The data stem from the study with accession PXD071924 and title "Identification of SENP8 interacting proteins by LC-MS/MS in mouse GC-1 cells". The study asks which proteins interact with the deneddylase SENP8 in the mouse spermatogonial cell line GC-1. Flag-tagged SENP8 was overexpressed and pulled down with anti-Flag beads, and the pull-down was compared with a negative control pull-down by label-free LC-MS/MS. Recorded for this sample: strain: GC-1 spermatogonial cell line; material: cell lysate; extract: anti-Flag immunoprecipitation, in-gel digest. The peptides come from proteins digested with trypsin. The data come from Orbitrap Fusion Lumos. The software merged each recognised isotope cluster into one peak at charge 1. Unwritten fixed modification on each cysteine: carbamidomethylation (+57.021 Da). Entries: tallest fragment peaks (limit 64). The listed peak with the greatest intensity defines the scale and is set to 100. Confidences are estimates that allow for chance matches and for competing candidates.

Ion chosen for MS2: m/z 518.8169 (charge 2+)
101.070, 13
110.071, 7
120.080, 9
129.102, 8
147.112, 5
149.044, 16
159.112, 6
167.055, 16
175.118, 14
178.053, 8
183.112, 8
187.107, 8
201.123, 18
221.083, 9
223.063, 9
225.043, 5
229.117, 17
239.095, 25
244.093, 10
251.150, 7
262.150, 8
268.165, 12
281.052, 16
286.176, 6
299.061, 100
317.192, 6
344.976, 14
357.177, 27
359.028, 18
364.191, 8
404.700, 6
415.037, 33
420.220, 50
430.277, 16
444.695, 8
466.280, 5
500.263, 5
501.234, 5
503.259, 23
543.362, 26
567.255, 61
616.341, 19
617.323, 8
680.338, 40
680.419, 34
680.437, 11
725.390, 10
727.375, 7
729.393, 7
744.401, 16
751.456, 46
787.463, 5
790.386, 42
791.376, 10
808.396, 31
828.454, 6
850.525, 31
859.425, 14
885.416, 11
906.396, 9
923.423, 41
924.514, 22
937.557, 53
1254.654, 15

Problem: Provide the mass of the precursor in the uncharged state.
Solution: By the relation M = (m/z − 1.00728) × 2, M is 1035.619 Da.

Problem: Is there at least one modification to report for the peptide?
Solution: Nope.

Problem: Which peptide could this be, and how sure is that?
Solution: VSVAHLLAAR [99%]

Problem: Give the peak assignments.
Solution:
110.07  H immonium
159.11  a2
175.12  y1
187.11  b2
268.17  b3-H2O
286.18  b3
317.19  y3
430.28  y4
543.36  y5
680.42  y6
751.46  y7
850.53  y8
937.56  y9

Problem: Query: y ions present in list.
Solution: y1, y3, y4, y5, y6, y7, y8 and y9.

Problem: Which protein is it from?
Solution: Protein FAM98A (Fam98a, Q3TJZ6), residues 263 to 272.

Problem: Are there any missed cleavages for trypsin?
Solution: No site was missed.

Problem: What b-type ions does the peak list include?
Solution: b2 and b3.